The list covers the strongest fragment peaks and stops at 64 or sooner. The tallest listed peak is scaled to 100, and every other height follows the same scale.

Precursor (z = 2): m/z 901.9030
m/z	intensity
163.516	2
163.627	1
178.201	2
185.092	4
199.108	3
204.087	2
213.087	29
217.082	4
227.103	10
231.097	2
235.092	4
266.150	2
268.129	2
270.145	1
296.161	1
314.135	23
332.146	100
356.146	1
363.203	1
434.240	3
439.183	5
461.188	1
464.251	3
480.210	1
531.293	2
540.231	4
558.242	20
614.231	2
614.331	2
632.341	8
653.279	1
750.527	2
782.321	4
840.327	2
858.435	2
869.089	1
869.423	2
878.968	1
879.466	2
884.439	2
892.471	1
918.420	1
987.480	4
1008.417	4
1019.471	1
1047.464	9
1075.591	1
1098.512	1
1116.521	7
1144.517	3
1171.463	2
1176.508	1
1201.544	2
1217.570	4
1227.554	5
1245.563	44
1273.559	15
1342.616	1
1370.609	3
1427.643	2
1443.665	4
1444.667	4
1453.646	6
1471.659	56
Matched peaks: 185.092 is internal-PD-28 | 199.108 is b2 | 213.087 is internal-PD | 217.082 is y2-18 | 227.103 is internal-PE | 235.092 is y2 | 266.150 is internal-PPA | 296.161 is b3 | 314.135 is y3-18 | 332.146 is y3 | 356.146 is internal-PEE | 363.203 is internal-PPPA | 434.240 is internal-PPAPA | 439.183 is internal-PEPD | 461.188 is y4 | 464.251 is b5 | 531.293 is internal-PPPAPA | 540.231 is y5-18 | 558.242 is y5 | 614.231 is internal-PEEEE | 614.331 is b7-18 | 632.341 is b7 | 653.279 is internal-PAPEEE | 858.435 is b9 | 987.480 is b10 | 1098.512 is b11-18 | 1116.521 is b11 | 1171.463 is y10 | 1217.570 is a12 | 1227.554 is b12-18 | 1245.563 is b12 | 1342.616 is b13 | 1443.665 is a14 | 1444.667 is a14 iso1 | 1453.646 is b14-18 | 1471.659 is b14
Match: TPPPAPAPEEEEPEPDT
Confidence: near certain, 99%
Explained intensity: 84%; Cleavages seen: 11 of 16; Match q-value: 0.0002; From protein: Tr-type G domain-containing protein (LOC112278346, A0A2K1IAA5); Organism: Physcomitrium patens

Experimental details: Species sampled: Physcomitrium patens. Sample details: material: gametophore; extract: endogenous peptides. A protease was not used on the sample before the peptides were measured. Mass spectrometer Q Exactive HF, fragmentation HCD.